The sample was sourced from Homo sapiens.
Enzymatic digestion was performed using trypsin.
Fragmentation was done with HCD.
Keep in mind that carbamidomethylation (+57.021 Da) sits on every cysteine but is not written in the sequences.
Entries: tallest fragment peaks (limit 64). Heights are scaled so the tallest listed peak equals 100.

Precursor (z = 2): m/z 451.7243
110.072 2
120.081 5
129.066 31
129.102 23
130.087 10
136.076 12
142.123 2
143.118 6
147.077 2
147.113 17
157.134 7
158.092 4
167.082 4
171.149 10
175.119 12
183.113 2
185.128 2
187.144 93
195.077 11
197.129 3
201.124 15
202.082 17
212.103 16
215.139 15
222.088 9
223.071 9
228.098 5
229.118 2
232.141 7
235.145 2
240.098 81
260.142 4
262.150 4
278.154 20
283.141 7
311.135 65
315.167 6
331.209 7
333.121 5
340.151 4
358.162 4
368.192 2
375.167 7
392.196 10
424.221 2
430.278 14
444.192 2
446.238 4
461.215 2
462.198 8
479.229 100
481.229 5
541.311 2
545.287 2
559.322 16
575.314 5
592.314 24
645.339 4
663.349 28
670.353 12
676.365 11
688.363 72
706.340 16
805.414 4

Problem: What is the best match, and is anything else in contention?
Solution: (-17.03)-QQALSNMK
Confidence: 0.99

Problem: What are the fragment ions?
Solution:
- y1-18, 129.10
- y1-17, 130.09
- y1, 147.11
- int. AL-28, 157.13
- int. LS-18, 183.11
- int. AL, 185.13
- int. LS, 201.12
- int. SN, 202.08
- a2, 212.10
- b2-18, 222.09
- b2-17, 223.07
- b2, 240.10
- y2-18, 260.14
- y2, 278.15
- a3, 283.14
- b3, 311.14
- int. LSN, 315.17
- int. SNM, 333.12
- y3-17, 375.17
- y3, 392.20
- b4, 424.22
- y4-18, 461.22
- y4-17, 462.20
- y4, 479.23
- y5, 592.31
- y6-18, 645.34
- y6, 663.35